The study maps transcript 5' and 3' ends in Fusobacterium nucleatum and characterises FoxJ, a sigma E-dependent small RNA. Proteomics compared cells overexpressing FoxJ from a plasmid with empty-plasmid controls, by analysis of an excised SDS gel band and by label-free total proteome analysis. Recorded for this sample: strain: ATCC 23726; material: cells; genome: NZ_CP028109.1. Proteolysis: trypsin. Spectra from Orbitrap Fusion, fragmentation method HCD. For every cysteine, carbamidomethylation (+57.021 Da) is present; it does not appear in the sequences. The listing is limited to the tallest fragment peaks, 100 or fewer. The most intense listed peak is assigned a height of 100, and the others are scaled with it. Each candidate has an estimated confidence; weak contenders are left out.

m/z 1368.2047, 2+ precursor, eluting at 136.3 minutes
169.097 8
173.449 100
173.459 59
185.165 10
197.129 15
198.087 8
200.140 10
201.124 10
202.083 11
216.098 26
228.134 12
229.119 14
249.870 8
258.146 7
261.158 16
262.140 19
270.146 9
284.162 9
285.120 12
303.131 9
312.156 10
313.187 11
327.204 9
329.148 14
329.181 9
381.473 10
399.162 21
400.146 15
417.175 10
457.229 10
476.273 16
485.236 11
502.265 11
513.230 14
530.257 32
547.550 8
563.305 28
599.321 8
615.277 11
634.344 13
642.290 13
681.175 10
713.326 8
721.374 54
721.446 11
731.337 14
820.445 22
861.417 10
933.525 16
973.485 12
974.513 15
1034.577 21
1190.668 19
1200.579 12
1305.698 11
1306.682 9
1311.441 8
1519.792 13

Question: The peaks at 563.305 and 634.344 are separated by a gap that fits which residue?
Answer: The gap amounts to 71.039; the matching residue is alanine (A) at residue mass 71.037.

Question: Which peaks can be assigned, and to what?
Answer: 262.14 (y2+ +DK) | 476.27 (y4+ +TI) | 563.31 (y5+ +S) | 634.34 (y6+ +A) | 721.37 (y7+ +S) | 820.45 (y8+ +V) | 933.53 (y9+ +L) | 1034.58 (y10+ +T) | 1190.67 (y12+ +GV) | 202.08 (b2+ +SN) | 303.13 (b3+ +T) | 417.18 (b4+ +N) | 530.26 (b5+ +I) | 285.12 (b3-H2O+) | 399.16 (b4-H2O+) | 400.15 (b4-NH3+) | 513.23 (b5-NH3+) | 731.34 (b7-NH3+) | 502.27 (a5+) | 258.15 (int GVT) | 313.19 (int AQL) | 329.15 (int DVN) | 329.18 (int TNI) | 457.23 (int LIDD)

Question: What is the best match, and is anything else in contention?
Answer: SNTNIFAQLIDDVNGVTLVSASTIDK
Reliability: firm
Other contenders: none found

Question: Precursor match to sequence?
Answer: From the calculated m/z, 1368.2085, an error of -2.8 ppm follows.

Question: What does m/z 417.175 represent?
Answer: m/z 417.175 represents b4+, namely the first 4 residues (SNTN), charge 1+.